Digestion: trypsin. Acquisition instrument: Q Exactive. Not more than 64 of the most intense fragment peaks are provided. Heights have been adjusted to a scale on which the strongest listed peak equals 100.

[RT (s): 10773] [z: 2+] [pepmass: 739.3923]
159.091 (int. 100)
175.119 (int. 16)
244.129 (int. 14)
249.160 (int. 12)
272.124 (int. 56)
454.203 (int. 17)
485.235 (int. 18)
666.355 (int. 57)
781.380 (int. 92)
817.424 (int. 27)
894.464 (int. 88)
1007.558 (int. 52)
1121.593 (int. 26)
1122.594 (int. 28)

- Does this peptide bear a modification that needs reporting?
  No, none to report.

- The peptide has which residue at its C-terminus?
  The residue is arginine (R).

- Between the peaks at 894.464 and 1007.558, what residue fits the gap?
  The gap comes to 113.094. The residue that fits is leucine or isoleucine (L/I), residue mass 113.084.

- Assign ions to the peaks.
  * 159.091 = W immonium
* 175.119 = y1+
* 454.203 = b4-NH3+
* 666.355 = y6+
* 781.380 = y7+
* 894.464 = y8+
* 1007.558 = y9+
* 1121.593 = y10+
* 1122.594 = b11-H2O+

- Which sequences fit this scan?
  LGWNLLDSGALYR
Confidence: confident